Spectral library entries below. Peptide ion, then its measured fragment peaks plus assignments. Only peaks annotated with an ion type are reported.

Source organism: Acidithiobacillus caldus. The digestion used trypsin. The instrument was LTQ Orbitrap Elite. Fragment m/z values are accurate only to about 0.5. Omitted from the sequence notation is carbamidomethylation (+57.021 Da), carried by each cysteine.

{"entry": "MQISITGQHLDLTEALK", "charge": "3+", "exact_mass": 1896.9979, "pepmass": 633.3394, "mz": [260.1, 373.2, 442.2, 663.4, 763.5, 820.0, 884.0, 902.6], "int": [21, 12, 26, 14, 61, 100, 9, 3], "ion": ["y2 or b2", "b3", "b4-H2O or y4-H2O", "y12++", "y14++", "y15++ or b15++", "y16++", "y8"]}
Assignment confidence: 99%

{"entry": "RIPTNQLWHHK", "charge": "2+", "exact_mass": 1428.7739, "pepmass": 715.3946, "mz": [266.2, 270.2, 284.2, 421.3, 422.2, 468.4, 573.9, 628.4, 642.4, 706.5, 795.6, 823.6, 824.6, 981.7, 1009.6, 1010.6, 1118.7, 1129.7, 1130.7, 1146.7, 1147.7, 1160.7, 1161.7, 1273.8, 1283.7], "int": [15, 4, 14, 12, 2, 1, 16, 30, 76, 100, 4, 25, 7, 4, 45, 20, 3, 4, 3, 94, 50, 8, 5, 3, 3], "ion": ["y2-H2O", "b2", "y2", "y3", "y3 isotope", "b4", "b9++", "y10-H2O++", "b10++", "p-H2O++", "a7", "b7", "b7 isotope", "a8", "b8", "b8 isotope", "a9", "b9-NH3", "b9-NH3 isotope", "b9", "b9 isotope", "y9", "y9 isotope", "y10", "b10"]}
Assignment confidence: 99%

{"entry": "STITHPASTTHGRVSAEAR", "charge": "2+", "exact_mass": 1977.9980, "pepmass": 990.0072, "mz": [385.2, 446.3, 512.3, 522.3, 533.3, 540.4, 632.4, 690.4, 720.4, 771.4, 777.5, 788.9, 828.5, 839.5, 845.5, 867.5, 981.1, 1066.6, 1134.6, 1167.7, 1421.7, 1439.7, 1516.8, 1733.9, 1734.7, 1804.8, 1805.8], "int": [5, 7, 13, 16, 6, 11, 8, 4, 34, 8, 6, 13, 8, 7, 7, 10, 100, 5, 5, 5, 7, 9, 6, 32, 25, 10, 8], "ion": ["b4-H2O", "y4", "a5", "b5-H2O", "y5", "b5", "y6", "b7-H2O", "y14++", "y7-NH3", "b8-H2O", "y15++", "y8-NH3", "y16++", "y8", "b17++", "p-H2O++", "y10-NH3", "b11", "y11-NH3", "y14-H2O", "y14", "b15-NH3", "b17", "b17 isotope", "b18", "b18 isotope"]}
Assignment confidence: 99%